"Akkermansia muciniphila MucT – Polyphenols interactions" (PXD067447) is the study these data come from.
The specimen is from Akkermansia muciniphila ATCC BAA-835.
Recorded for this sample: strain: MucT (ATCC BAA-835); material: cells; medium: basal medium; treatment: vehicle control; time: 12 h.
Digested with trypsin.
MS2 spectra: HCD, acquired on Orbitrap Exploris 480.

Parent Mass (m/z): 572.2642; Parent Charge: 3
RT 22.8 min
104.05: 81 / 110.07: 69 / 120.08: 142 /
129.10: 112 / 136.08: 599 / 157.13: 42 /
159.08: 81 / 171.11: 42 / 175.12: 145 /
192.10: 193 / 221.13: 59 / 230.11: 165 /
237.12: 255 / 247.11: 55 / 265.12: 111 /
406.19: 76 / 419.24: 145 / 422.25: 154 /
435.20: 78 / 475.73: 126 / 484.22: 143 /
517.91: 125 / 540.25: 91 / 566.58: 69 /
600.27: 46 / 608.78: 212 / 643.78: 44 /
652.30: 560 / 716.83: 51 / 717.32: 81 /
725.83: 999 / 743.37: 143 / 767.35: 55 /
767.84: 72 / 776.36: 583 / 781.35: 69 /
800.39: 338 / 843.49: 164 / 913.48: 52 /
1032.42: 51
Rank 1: YTFSHEERMDMLR 0.99
Formula: C73H111N21O23S2; Calculated mass: 1713.7603 Da; Precursor error: +6.1 ppm; Backbone bonds with an ion: 8 of 12; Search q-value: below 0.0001; Species: Akkermansia muciniphila; Precursor neutral mass: 1713.771 Da; Residues whose order the peaks leave open: E7-D10, M11-L12
Peak annotations: 104.05 imm M, 110.07 imm H, 120.08 imm F, 136.08 imm Y, 175.12 y1, 237.12 a2, 247.11 b2-H2O, 265.12 b2, 419.24 y3, 435.20 y10³⁺, 475.73 y7²⁺, 484.22 y11³⁺, 517.91 y12³⁺, 540.25 y8²⁺, 566.58 precursor-NH3³⁺, 600.27 y9-NH3²⁺, 608.78 y9²⁺, 643.78 y10-NH3²⁺, 652.30 y10²⁺, 716.83 y11-H2O²⁺, 717.32 y11-NH3²⁺, 725.83 y11²⁺, 767.35 y12-H2O²⁺, 767.84 y12-NH3²⁺, 776.36 y12²⁺